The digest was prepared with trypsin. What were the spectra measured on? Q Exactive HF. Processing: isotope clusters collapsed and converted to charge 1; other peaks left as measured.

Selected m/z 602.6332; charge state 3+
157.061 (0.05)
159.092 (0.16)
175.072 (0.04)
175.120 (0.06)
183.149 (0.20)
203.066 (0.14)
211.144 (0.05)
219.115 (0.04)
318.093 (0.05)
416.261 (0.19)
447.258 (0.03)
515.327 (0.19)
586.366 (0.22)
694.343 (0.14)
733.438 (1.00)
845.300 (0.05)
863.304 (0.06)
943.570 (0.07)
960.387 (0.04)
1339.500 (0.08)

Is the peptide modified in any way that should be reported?
No modification to report.

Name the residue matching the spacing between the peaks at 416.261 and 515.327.
It works out to 99.066, which fits valine (V) (residue mass 99.068).

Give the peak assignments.
733.438 y7
586.366 y6
183.149 internal-PI-CO
515.327 y5
416.261 y4
159.092 imm W
203.066 b2
943.570 y9
863.304 b8
175.120 y1
845.300 b8-H2O
318.093 b3
211.144 internal-PI
175.072 a2
219.115 internal-FA

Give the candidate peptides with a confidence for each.
SDDSWASNPIFAVAAVR
Estimated confidence: 99%
Could also be: none

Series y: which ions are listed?
y1, y4, y5, y6, y7 and y9.

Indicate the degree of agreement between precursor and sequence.
The calculated m/z comes out at 602.6321, for an error of +1.9 ppm.

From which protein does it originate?
Phosphoinositide phospholipase C (BJF96_g8295, A0AA44WBD1), residues 541 to 557; the same sequence is also encoded elsewhere (other genes: 1).

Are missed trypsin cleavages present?
Zero missed sites.